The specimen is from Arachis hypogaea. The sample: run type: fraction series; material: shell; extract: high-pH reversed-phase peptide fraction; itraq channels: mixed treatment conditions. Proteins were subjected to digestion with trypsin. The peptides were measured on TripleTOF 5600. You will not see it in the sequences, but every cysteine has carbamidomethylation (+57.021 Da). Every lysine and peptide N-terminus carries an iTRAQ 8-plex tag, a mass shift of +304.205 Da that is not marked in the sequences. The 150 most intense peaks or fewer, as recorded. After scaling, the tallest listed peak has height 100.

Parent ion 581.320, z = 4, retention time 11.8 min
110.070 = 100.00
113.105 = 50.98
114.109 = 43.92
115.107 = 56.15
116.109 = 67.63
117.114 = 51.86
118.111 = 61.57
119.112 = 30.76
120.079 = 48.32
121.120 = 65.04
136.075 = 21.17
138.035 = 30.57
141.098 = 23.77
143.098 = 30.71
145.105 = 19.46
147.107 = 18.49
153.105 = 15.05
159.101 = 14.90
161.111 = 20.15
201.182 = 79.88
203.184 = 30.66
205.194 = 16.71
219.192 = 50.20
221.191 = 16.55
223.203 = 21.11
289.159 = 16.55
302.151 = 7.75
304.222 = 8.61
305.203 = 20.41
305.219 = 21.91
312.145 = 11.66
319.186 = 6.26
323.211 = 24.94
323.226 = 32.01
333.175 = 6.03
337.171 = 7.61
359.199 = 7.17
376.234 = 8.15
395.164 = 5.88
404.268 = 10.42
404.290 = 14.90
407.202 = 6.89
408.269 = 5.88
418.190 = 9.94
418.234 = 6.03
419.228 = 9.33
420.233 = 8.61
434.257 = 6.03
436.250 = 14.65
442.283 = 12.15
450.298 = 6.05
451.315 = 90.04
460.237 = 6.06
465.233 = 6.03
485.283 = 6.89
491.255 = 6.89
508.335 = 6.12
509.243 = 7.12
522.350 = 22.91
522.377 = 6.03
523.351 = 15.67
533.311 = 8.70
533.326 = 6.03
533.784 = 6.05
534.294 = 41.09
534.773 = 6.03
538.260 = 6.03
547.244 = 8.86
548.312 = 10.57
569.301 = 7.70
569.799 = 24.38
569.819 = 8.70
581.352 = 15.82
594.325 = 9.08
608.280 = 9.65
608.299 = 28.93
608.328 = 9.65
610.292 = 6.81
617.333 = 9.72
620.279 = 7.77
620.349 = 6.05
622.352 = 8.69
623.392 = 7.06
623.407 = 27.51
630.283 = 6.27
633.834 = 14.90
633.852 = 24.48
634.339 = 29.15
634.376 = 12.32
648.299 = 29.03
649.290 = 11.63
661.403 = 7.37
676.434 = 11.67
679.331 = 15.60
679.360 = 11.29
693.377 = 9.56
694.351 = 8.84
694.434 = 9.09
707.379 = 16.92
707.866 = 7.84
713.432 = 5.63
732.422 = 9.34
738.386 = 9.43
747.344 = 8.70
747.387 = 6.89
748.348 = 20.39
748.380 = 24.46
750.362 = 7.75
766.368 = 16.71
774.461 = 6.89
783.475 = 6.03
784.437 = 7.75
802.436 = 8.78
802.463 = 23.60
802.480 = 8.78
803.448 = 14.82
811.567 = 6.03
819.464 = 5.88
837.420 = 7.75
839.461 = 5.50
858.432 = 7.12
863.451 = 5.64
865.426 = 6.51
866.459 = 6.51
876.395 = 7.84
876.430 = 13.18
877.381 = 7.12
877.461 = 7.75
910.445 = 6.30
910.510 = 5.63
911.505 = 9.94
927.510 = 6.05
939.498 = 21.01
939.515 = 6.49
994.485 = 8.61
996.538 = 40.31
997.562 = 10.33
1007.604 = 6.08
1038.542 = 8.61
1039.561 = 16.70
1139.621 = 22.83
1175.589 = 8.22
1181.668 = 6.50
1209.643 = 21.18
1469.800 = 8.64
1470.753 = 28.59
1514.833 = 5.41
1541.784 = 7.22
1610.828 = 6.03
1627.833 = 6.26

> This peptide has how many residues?
It contains 19 residues.

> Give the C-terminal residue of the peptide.
Lysine, i.e. K.

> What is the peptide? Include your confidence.
VETPAHGAAAGFGASATAK, probability 0.99

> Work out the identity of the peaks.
{"110.07": "H immonium", "451.32": "y1", "116.11": "reporter ion", "121.12": "reporter ion", "118.11": "reporter ion", "115.11": "reporter ion", "117.11": "reporter ion", "113.11": "reporter ion", "114.11": "reporter ion", "534.29": "b8++", "996.54": "b7", "119.11": "reporter ion", "1470.75": "b13", "623.41": "y3", "802.46": "b5", "522.35": "y2", "1209.64": "b10", "707.38": "b12++", "1039.56": "y8-NH3", "523.35": "y2 iso1", "633.83": "b11++", "634.38": "b3", "676.43": "y4-H2O", "548.31": "y9-H2O++", "694.43": "y4", "569.82": "b9++", "784.44": "b5-H2O", "1541.78": "b14", "407.20": "internal TPAH", "774.46": "a5", "939.52": "b6", "533.33": "b2", "1610.83": "b15-H2O"}
Likely interfering peptide: MGDASVEVTEENR (3+), giving y2 289.16, y4 547.24, b3 608.30, b4 679.33, b5 766.37, y7 876.40